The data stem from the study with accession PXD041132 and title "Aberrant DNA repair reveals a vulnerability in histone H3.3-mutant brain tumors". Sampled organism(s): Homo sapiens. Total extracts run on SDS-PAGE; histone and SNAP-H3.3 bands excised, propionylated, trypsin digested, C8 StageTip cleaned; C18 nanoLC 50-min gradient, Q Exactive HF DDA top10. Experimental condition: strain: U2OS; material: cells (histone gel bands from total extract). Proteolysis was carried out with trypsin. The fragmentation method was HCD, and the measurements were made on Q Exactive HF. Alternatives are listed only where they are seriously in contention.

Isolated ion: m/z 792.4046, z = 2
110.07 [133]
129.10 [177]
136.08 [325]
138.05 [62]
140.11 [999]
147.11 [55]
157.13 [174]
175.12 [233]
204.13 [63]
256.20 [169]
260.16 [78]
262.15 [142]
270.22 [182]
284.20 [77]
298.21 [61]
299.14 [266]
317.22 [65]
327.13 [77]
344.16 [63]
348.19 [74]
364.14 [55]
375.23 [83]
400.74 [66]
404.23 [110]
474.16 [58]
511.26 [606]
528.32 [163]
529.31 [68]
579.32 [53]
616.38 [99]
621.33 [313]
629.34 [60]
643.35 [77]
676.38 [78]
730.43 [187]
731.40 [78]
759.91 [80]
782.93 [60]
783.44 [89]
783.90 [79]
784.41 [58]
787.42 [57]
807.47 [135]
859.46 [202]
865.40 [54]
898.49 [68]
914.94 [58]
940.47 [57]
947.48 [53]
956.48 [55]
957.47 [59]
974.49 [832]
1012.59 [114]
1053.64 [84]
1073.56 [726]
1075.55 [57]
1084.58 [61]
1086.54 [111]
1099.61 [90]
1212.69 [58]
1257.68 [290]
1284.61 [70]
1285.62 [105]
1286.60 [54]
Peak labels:
175.12	y1+ +R
262.15	y2+ +S
375.23	y3+ +I
616.38	y5+ +GK(+56.03)
730.43	y6+ +N
859.46	y7+ +E
974.49	y8+ +D
1073.56	y9+ +V
1257.68	y10+ +K(+56.03)
629.34	y10++
327.13	b2+ +YY
511.26	b3+ +K(+56.03)
956.48	y8-H2O+
957.47	y8-NH3+
299.14	a2+
783.90	precursor-NH3++
256.20	internal-K(+56.03)V-CO
270.22	internal-K(+56.03)I-CO
284.20	internal-K(+56.03)V
298.21	internal-K(+56.03)I
348.19	internal-YK(+56.03)
136.08	immonium Y
Assignment: YYK(+56.03)VDENGK(+56.03)ISR
How sure: 0.90
Formula: C71H110N18O23
Mass error: -2.8 ppm
Explained intensity: 52%
Backbone bonds with an ion: 9 of 11
From protein: Ubiquitin-ribosomal protein eS31 fusion protein (RPS27A, P62979)
Neutral mass: 1582.795 Da